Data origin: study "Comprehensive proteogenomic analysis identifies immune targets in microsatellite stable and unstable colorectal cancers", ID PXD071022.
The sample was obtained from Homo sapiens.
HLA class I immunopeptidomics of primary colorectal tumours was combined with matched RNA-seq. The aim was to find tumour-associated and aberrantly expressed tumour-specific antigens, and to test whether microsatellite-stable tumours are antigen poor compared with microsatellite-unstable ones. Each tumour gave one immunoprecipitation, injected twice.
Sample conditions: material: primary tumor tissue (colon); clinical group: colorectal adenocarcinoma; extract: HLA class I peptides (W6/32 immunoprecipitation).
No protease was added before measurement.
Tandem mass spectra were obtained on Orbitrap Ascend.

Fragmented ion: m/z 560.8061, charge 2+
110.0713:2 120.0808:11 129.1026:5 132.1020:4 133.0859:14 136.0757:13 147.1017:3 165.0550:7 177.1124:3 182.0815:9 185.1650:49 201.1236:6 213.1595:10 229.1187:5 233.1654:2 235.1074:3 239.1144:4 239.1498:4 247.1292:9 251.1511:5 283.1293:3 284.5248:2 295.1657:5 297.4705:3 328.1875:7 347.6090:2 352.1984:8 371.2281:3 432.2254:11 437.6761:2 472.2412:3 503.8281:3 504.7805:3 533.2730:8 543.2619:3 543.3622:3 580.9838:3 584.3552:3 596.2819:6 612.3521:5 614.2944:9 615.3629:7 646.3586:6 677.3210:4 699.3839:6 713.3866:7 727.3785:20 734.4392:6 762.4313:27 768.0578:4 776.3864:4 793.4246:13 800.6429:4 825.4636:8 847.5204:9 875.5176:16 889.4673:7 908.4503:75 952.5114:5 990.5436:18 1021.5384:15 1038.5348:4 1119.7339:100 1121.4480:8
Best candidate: VLDFITHLY - confident, 99%
Modifications: none
Elemental formula: C55H81N11O14
Mass error: +1.1 ppm
Bonds covered: 8 of 8
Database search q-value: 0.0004
Neutral mass: 1119.598 Da
Stretches of unproven order: none
Identified fragments:
- 110.0713: immonium H
- 120.0808: immonium F
- 136.0757: immonium Y
- 182.0815: y1
- 185.1650: a2
- 213.1595: b2
- 295.1657: y2
- 328.1875: b3
- 352.1984: internal ITH
- 432.2254: y3
- 533.2730: y4
- 646.3586: y5
- 793.4246: y6
- 908.4503: y7
- 1021.5384: y8